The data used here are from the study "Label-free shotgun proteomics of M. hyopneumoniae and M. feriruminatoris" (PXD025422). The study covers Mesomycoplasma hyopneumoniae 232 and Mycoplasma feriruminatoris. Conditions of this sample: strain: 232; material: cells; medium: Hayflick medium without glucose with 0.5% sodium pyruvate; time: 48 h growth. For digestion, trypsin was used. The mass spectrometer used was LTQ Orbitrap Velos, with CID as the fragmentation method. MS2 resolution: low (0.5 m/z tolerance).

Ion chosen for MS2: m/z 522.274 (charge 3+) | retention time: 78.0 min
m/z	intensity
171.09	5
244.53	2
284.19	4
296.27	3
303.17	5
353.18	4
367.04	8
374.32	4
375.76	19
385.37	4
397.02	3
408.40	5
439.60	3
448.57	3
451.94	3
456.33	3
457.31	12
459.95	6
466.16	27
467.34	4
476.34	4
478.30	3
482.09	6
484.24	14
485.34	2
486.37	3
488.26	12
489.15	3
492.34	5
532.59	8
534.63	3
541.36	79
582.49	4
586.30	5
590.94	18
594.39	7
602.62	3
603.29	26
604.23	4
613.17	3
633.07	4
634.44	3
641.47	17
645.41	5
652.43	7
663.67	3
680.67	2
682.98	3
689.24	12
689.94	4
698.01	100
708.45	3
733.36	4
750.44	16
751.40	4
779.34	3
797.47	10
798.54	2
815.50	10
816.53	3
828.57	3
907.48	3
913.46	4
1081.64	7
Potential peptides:
- AVITVPAYFDNAQR	95%
Modifications: none | Monoisotopic mass: 1563.8045 Da | Intensity explained: 69% | From protein: Chaperone protein DnaK (dnaK, Q49539) | Precursor neutral mass: 1563.800 Da | Residues whose order the peaks leave open: A1-V2, P6-A7, Q13-R14
Marked peaks: 171.09 -> b2, 284.19 -> b3, 303.17 -> y2, 374.32 -> y3, 375.76 -> y6 2+, 385.37 -> b4, 408.40 -> b8 2+, 456.33 -> a5, 457.31 -> y7 2+, 488.26 -> y4, 489.15 -> y4 M+1, 541.36 -> y9 2+, 586.30 -> y5-NH3, 590.94 -> y10 2+, 603.29 -> y5, 604.23 -> y5 M+1, 634.44 -> b7-H2O, 641.47 -> y11 2+, 652.43 -> b7, 698.01 -> y12 2+, 733.36 -> y6-NH3, 750.44 -> y6, 751.40 -> y6 M+1, 797.47 -> b8-H2O, 798.54 -> b8-H2O M+1, 815.50 -> b8, 816.53 -> b8 M+1, 913.46 -> y7, 1081.64 -> y9